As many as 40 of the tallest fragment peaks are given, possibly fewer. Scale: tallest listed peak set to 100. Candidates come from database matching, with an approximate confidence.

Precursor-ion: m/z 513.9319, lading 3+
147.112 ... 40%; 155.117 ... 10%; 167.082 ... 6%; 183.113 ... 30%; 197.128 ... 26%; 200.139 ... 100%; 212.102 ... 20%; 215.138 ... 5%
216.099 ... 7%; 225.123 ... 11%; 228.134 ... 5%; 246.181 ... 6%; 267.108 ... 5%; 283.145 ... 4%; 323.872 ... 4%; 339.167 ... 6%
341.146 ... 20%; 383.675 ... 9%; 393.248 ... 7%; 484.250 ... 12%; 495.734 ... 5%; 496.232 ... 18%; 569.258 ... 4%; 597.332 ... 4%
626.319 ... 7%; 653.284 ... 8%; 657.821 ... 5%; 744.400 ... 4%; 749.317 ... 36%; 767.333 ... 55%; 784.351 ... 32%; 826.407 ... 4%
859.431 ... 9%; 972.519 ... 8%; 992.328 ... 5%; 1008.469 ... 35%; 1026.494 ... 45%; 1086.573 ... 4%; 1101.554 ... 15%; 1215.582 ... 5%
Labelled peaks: y1 = 147.11, y4 = 484.25, y5 = 597.33, y6 = 744.40, y7 = 859.43, y8 = 972.52, y9 = 1101.55, y10 = 1215.58, b2 = 228.13, a2 = 200.14, PNE internal = 341.15, PNELD internal = 569.26
Proposed peptides:
  NLPNELDFLHEAK 0.99
Modified residues: none
Formula: C69H106N18O22
Calculated monoisotopic mass: 1538.7729 Da
Precursor error: +0.6 ppm
Intensity explained: 35%
Backbone bonds with an ion: 9 of 12
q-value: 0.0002
Source protein: ABC1 atypical kinase-like domain-containing protein (CELE_D2023.6, O17735)
Organism: Caenorhabditis elegans
Residues whose order the peaks leave open: N1-L2, H10-A12

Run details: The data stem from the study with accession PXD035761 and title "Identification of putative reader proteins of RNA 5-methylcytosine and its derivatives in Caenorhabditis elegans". This one is from Caenorhabditis elegans. The sample: material: whole worm lysate, RNA bait pulldown; time: gravid adult; medium: NGM plates with E. coli HB101. Digestion of the proteins employed trypsin. Source instrument: Q Exactive. The software merged each recognised isotope cluster into one peak at charge 1.